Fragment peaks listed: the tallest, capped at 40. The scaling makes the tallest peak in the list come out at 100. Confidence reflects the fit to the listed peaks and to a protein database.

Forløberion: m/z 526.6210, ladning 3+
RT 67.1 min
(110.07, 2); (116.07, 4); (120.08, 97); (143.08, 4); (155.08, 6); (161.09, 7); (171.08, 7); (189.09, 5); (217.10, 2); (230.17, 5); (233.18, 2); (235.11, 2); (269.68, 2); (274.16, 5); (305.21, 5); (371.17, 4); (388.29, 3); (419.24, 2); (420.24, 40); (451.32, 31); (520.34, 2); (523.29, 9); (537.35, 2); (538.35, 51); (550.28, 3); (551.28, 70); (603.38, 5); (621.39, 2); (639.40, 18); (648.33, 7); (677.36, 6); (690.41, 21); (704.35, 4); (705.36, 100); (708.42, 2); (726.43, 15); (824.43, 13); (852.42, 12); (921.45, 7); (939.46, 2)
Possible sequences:
  (+304.21)-DMPGFSTSK(+304.21) (0.99)
Modifications: a TMTpro tag on the N-terminus and a TMTpro tag on K9
Elemental formula: C57[13C]14H114N12[15N]4O21S
Calculated mass: 1576.8416 Da
Precursor error: -0.3 ppm
Backbone bonds with an ion: 8 of 8
Protein: Isovaleryl-CoA dehydrogenase, mitochondrial (Ivd, P12007)
Protein positions: 231-239
Precursor neutral mass: 1576.841 Da
Interpreted peaks: 451.32 y1 | 538.35 y2 | 269.68 y2++ | 639.40 y3 | 726.43 y4 | 420.24 b1 | 551.28 b2 | 648.33 b3 | 705.36 b4 | 852.42 b5 | 939.46 b6 | 520.34 y2-H2O | 621.39 y3-H2O | 708.42 y4-H2O | 921.45 b6-H2O | 523.29 a2 | 677.36 a4 | 824.43 a5 | 155.08 int(PG) | 161.09 int(ST-CO) | 171.08 int(ST-H2O) | 189.09 int(ST) | 217.10 int(FS-H2O) | 235.11 int(FS) | 120.08 immonium F | 305.21 intact tag

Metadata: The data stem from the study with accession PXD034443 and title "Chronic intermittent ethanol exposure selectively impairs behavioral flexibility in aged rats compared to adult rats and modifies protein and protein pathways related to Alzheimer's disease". Species of origin: Rattus norvegicus. Sample details: material: hippocampus; time: young adult (8 weeks old at start); tmt mix: ethanol gavage and water gavage rats; fraction: 7. Digested with trypsin. MS instrument: Q Exactive HF.